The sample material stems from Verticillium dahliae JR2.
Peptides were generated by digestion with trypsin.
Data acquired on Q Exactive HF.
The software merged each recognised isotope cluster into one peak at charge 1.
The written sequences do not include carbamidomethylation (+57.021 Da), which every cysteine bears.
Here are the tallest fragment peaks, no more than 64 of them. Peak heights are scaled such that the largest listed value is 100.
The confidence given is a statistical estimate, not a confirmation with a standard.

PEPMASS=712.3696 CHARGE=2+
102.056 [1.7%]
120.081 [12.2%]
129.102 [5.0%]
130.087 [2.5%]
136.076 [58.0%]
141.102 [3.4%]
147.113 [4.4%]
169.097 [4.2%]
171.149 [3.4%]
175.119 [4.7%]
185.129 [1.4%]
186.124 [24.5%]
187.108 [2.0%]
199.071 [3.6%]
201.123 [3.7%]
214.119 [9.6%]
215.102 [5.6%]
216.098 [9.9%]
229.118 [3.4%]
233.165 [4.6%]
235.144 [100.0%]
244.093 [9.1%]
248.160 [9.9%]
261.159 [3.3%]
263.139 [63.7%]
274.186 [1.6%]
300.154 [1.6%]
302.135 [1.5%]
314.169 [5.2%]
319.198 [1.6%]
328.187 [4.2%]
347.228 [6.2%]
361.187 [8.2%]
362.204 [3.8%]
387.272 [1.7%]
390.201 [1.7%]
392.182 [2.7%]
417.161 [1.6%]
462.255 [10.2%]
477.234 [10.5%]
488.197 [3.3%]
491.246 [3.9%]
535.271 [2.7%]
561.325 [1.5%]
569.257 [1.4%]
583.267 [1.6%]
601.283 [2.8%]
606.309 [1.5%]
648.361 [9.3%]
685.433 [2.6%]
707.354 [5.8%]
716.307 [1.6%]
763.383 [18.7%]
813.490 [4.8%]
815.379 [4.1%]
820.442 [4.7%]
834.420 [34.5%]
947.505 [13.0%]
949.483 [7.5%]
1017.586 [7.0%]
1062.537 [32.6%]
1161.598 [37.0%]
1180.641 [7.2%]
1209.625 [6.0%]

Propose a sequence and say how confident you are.
YVVDIADSVDVTK [near certain]

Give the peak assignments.
y1 at 147.113, y2 at 248.160, y3 at 347.228, y4 at 462.255, y5 at 561.325, y6 at 648.361, y7 at 763.383, y8 at 834.420, y9 at 947.505, y10 at 1062.537, y11 at 1161.598, b2 at 263.139, b3 at 362.204, b4 at 477.234, y1-H2O at 129.102, y1-NH3 at 130.087, a2 at 235.144, SV-H2O internal at 169.097, IA internal at 185.129, SV internal at 187.108, VT internal at 201.123, VD internal at 215.102, DI internal at 229.118, DIA internal at 300.154, DSV internal at 302.135, VVD internal at 314.169, VDI internal at 328.187, DSVD internal at 417.161, imm. Y at 136.076

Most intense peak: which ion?
Peak at m/z 235.144, assigned a2: the first 2 residues (YV), charge 1+, minus CO.